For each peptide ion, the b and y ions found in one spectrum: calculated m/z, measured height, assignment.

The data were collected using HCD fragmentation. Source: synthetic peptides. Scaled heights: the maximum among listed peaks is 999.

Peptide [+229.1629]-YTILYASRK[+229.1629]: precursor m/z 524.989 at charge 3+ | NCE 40
266.6920 29 y(2)++
310.2081 44 y(3)++
345.7266 59 y(4)++
376.2757 573 y(1)
393.2336 294 b(1)
427.2583 59 y(5)++
483.8003 88 y(6)++
494.2812 749 b(2)
540.3423 103 y(7)++
590.8662 279 y(8)++
599.3451 103 b(8)++
607.3653 999 b(3)
619.4089 59 y(3)
690.4460 103 y(4)
720.4493 852 b(4)
853.5093 191 y(5)
883.5127 191 b(5)
954.5498 88 b(6)
966.5934 206 y(6)
1041.5818 73 b(7)
1079.6775 88 y(7)
1180.7251 103 y(8)

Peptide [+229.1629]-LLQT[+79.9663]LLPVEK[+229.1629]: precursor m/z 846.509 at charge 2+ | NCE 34
343.2543 759 b(1)
376.2757 480 y(1)
456.3383 310 b(2)
505.3183 270 y(2)
584.3969 250 b(3)
701.4395 999 y(4)
814.5236 240 y(5)
927.6076 240 y(6)
991.5790 120 b(6)

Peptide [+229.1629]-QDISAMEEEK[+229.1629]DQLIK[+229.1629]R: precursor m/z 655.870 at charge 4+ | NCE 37
175.1190 210 y(1)
266.6920 20 y(2)++
323.2341 20 y(3)++
358.2288 100 b(1)
379.7761 30 y(4)++
443.8054 999 y(5)++
453.6343 110 y(7)+++
473.2557 340 b(2)
496.6485 100 y(8)+++
501.3189 30 y(6)++
532.3768 20 y(2)
539.6627 160 y(9)+++
582.6769 30 y(10)+++
586.3398 110 b(3)
626.3571 50 y(11)+++
645.4609 10 y(3)
650.0361 40 y(12)+++
673.3718 140 b(4)
679.0468 80 y(13)+++
679.9478 40 y(7)++
716.7415 180 y(14)+++
744.4089 210 b(5)
755.0838 110 y(15)+++
758.5450 10 y(4)
808.9904 80 y(9)++
810.4212 50 b(10)++
816.1204 220 b(15)+++
867.9346 490 b(11)++
873.5117 100 y(10)++
875.4494 80 b(6)
886.6036 40 y(5)
931.9639 50 b(12)++
939.0320 80 y(11)++
974.5505 50 y(12)++
988.5060 40 b(13)++
1001.6305 10 y(6)
1004.4920 60 b(7)
1018.0665 120 y(13)++
1045.0480 20 b(14)++
1074.6085 30 y(14)++
1132.1221 70 y(15)++
1133.5345 30 b(8)
1262.5771 40 b(9)